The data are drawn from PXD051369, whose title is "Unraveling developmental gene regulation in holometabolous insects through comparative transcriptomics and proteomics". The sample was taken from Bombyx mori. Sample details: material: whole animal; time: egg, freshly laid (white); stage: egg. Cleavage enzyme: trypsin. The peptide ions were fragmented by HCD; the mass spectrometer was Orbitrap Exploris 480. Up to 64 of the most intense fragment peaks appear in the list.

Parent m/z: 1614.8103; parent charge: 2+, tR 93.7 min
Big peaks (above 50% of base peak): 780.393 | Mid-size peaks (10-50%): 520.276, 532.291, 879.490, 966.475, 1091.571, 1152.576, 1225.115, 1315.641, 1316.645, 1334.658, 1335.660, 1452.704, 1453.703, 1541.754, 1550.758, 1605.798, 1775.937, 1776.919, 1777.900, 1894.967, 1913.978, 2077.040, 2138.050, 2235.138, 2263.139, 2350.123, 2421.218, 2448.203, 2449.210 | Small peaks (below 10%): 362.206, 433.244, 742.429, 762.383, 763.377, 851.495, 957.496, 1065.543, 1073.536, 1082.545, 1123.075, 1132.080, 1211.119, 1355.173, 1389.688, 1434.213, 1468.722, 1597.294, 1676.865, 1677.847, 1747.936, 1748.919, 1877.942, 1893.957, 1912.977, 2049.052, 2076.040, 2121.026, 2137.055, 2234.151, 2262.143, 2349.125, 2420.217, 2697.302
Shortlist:
* FRVEPLHPDQDQ[+0.9840]TLVHYSVWPYSASQK, 0.75
* FRVEPLHPDQ[+0.9840]DQTLVHYSVWPYSASQK, 0.05
The doubt is over which residue is modified.
Fragment assignments for the first candidate: 362.206 -> y3 | 433.244 -> y4 | 520.276 -> y5 | 532.291 -> b4 | 742.429 -> b6 | 762.383 -> y7-H2O | 763.377 -> y7-NH3 | 780.393 -> y7 | 851.495 -> a7 | 879.490 -> b7 | 957.496 -> b16^2 | 966.475 -> y8 | 1065.543 -> y9 | 1073.536 -> b18-H2O^2 | 1082.545 -> b18^2 | 1091.571 -> b9 | 1123.075 -> b19-H2O^2 | 1132.080 -> b19^2 | 1152.576 -> y10 | 1225.115 -> b20^2 | 1315.641 -> y11 | 1316.645 -> b11-H2O | 1334.658 -> b11 | 1335.660 -> b11 M+1 | 1355.173 -> b22^2 | 1389.688 -> b23-H2O^2 | 1434.213 -> b24^2 | 1452.704 -> y12 | 1453.703 -> y12 M+1 | 1468.722 -> b25-H2O^2 | 1541.754 -> b26^2 | 1605.798 -> precursor-H2O^2 | 1677.847 -> b14 | 1748.919 -> a15 | 1776.919 -> b15 | 1877.942 -> y16-NH3 | 1894.967 -> y16 | 1913.978 -> b16 | 2077.040 -> b17 | 2121.026 -> y18-NH3 | 2138.050 -> y18 | 2235.138 -> a19 | 2263.139 -> b19 | 2350.123 -> y20 | 2421.218 -> a20 | 2449.210 -> b20 | 2697.302 -> y23